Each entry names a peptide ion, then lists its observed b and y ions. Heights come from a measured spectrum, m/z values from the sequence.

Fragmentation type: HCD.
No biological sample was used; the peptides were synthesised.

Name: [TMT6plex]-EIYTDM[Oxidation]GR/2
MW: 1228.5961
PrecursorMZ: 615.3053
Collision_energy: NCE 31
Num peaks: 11
175.119 7 y1
232.140 3 y2
359.213 19 b1
379.176 31 y3
472.297 13 b2
635.360 11 b3
736.408 8 b4
758.314 6 y6
851.435 100 b5
871.398 4 y7
998.470 3 b6

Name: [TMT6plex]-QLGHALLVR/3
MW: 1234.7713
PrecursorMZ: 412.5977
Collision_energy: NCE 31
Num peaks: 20
175.119 28 y1
274.187 7 y2
333.200 60 b4 2+
354.729 18 y6 2+
358.229 29 b1
368.719 26 b5 2+
383.240 1 y7 2+
387.271 44 y3
425.261 11 b6 2+
439.782 1 y8 2+
471.313 20 b2
481.803 1 b7 2+
500.355 55 y4
528.334 100 b3
571.393 76 y5
665.393 4 b4
708.452 5 y6
736.430 2 b5
765.473 4 y7
878.557 2 y8

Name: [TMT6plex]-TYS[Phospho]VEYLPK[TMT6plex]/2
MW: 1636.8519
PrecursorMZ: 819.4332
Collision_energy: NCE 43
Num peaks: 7
331.218 40 b1
376.276 26 y1
473.328 100 y2
494.281 15 b2
586.413 8 y3
749.476 4 y4
878.518 2 y5

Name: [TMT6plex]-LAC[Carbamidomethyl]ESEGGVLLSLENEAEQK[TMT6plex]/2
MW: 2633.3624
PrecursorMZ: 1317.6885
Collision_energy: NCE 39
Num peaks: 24
343.254 69 b1
376.276 100 y1
414.291 49 b2
504.334 52 y2
574.322 26 b3
633.377 32 y3
703.365 46 b4
704.414 36 y4
790.397 26 b5
833.457 16 y5
919.439 37 b6
947.500 26 y6
976.461 20 b7
1033.482 55 b8
1076.542 17 y7
1132.551 54 b9
1189.626 13 y8
1245.635 42 b10
1276.658 23 y9
1358.719 23 b11
1389.742 14 y10
1445.751 10 b12
1502.826 8 y11
1687.877 4 b14

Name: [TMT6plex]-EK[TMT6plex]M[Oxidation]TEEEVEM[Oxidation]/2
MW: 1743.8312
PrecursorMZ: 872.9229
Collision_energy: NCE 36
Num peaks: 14
166.053 23 y1
295.096 11 y2
359.213 9 b1
394.164 5 y3
547.302 12 b5 2+
611.823 27 b6 2+
676.344 100 b7 2+
716.471 6 b2
725.879 42 b8 2+
790.400 34 b9 2+
1093.596 3 b5
1222.639 2 b6
1351.682 5 b7
1450.750 2 b8